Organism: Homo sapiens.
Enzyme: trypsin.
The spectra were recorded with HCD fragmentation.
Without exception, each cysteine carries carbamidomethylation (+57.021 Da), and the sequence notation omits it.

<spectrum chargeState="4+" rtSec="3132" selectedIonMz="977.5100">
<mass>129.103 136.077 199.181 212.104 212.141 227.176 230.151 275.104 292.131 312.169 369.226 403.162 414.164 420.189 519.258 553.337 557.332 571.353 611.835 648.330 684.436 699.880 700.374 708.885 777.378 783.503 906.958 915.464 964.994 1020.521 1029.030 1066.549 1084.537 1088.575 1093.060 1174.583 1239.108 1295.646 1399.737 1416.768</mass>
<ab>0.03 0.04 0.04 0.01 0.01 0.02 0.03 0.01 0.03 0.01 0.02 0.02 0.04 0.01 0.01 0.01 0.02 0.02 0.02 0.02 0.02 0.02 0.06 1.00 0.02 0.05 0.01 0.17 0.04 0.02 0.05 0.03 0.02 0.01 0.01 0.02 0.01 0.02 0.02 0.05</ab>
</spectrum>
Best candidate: LLTKDLVKENYLEYQQVPNSDPPRYQFLWGPR, 90%
PTMs: none | Molecular formula: C181H272N46O51 | Precursor mass error: +0.1 ppm | Cleavages seen: 14 of 31 | Source protein: Melanoma-associated antigen B10 (MAGEB10, Q96LZ2) | Residues: 247-278 | Precursor neutral mass: 3906.011 Da | Order not fixed by the main ion series: T3-D5, K8-Y11, P18-D21, Y25-R32
Fragment annotation:
708.885	y11^2+
915.464	y15^2+
700.374	y11-NH3^2+
783.503	b7
1416.768	y11
1029.030	y17^2+
414.164	internal PNSD
136.077	Imm-Y
199.181	a2
964.994	y16^2+
230.151	internal TK
1066.549	y8
292.131	internal YQ
1174.583	y19^2+
571.353	b5
227.176	b2
684.436	b6
1020.521	y17-NH3^2+
611.835	y9^2+
1399.737	y11-NH3
1084.537	y18-NH3^2+
1295.646	y21^2+
420.189	internal YQQ
1093.060	y18^2+
312.169	y3-NH3
1239.108	y20^2+
212.141	internal TK-H2O
906.958	y15-NH3^2+
519.258	internal YQQV
553.337	b5-H2O
212.104	internal PN